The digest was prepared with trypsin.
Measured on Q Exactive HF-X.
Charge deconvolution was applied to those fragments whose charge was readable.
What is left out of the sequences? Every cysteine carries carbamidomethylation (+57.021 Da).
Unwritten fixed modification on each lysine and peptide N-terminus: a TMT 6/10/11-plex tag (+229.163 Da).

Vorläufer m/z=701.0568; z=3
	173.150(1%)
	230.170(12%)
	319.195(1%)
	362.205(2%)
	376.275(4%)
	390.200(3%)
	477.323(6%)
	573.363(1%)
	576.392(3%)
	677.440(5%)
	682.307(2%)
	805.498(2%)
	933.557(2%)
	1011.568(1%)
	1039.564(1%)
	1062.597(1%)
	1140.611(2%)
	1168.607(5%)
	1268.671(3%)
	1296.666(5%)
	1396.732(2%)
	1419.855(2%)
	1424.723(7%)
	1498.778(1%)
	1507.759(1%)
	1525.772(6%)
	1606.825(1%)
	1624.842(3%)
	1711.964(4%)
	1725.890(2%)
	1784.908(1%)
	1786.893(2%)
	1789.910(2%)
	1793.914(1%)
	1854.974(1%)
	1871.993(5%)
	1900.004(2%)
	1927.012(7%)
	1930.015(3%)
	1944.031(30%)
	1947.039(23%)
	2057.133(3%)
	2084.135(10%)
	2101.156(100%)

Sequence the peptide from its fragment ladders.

The precursor, m/z 701.0568 with charge state 3+, has neutral mass 2100.149 Da.

Here is the y series, read from the C-terminus and starting from water plus a proton (19.018):
y1 376.275: +357.257 = K(+229.16)
y2 477.323: +101.048 = T
y3 576.392: +99.069 = V
y4 677.440: +101.048 = T
y5 805.498: +128.058 = Q
y6 933.557: +128.059 = Q
y7 1062.597: +129.040 = E
y8 1419.855: +357.258 = K(+229.16)
y10 1711.964: +292.109 = a gap that could be E + Y
Taking the last y ion from MH+ leaves 389.19 = C(+57.02) with the terminal +229.16

b-ion series, N-terminus onward, starting at 1.007 (a proton):
b1 390.200: +389.193 = C(+57.02) with the terminal +229.16
b3 682.307: +292.107 = a gap that could be E + Y
b4 1039.564: +357.257 = K(+229.16)
b5 1168.607: +129.043 = E
b6 1296.666: +128.059 = Q
b7 1424.723: +128.057 = Q
b8 1525.772: +101.049 = T
b9 1624.842: +99.070 = V
b10 1725.890: +101.048 = T
From the last b ion up to MH+ less water: 357.26 = K(+229.16)

So far the sequence reads C[292.107 Da]KEQQTVTK, with masses in place of the unread parts.

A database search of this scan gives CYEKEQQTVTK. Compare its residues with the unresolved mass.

YE accounts for the 292.107 gap (calc. 292.106).
The whole peptide comes to 2100.149 Da, against 2100.149 measured.

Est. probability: 0.99
Fragment ions:
230.170: whole tag
362.205: a1
376.275: y1
390.200: b1
477.323: y2
576.392: y3
677.440: y4
682.307: b3
805.498: y5
933.557: y6
1011.568: a4
1039.564: b4
1062.597: y7
1140.611: a5
1168.607: b5
1268.671: a6
1296.666: b6
1396.732: a7
1419.855: y8
1424.723: b7
1507.759: b8-H2O
1525.772: b8
1606.825: b9-H2O
1624.842: b9
1711.964: y10
1725.890: b10
2101.156: precursor